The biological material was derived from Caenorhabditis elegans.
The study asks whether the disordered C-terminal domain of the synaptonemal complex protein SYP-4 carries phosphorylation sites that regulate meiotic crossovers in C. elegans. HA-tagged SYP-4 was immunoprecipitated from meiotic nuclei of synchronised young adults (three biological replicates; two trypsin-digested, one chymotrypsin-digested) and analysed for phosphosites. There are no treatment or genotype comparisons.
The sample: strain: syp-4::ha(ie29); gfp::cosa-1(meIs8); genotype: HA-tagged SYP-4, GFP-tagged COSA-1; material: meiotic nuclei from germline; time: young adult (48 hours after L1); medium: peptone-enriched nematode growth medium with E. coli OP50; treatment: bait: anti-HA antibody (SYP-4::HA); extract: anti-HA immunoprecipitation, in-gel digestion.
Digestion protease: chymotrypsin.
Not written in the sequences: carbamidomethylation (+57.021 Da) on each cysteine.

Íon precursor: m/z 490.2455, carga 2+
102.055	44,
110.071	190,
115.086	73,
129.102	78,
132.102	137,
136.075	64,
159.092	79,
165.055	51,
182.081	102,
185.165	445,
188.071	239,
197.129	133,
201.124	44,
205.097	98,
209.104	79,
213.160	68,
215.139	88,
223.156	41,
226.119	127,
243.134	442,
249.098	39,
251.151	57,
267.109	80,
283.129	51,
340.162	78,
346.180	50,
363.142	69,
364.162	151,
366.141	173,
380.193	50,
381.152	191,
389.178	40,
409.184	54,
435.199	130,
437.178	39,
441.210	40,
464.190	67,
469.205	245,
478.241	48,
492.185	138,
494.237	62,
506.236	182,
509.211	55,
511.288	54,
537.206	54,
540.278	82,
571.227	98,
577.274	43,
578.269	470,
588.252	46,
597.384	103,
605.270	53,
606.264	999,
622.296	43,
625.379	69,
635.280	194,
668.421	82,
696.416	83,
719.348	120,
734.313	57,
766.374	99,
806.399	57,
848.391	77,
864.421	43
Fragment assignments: y(1) +L 132.10 | y(4) +HIE 511.29 | b(2) +PQ 226.12 | b(3) +N 340.16 | b(4) +E 469.21 | b(5) +H 606.26 | b(6) +I 719.35 | b(7) +E 848.39 | y(2)-H2O 243.13 | y(7)-H2O 864.42 | b(5)-H2O 588.25 | a(4) 441.21 | a(5) 578.27 | internal-NEH-H2O 363.14 | internal-EHI 380.19 | internal-NEH 381.15 | internal-NEHI 494.24 | internal-QNEH 509.21 | imm E 102.06 | imm H 110.07
First choice: PQNEHIEL, 0.99
Elemental formula: C42H66N12O15
Theoretical neutral mass: 978.4771 Da
Share of listed intensity explained: 46%
From protein: Ribosome biogenesis protein NSA2 homolog (CELE_W09C5.1, G5EFH0)
Position in protein: 2-9
Organism: Caenorhabditis elegans
Observed mass: 978.476 Da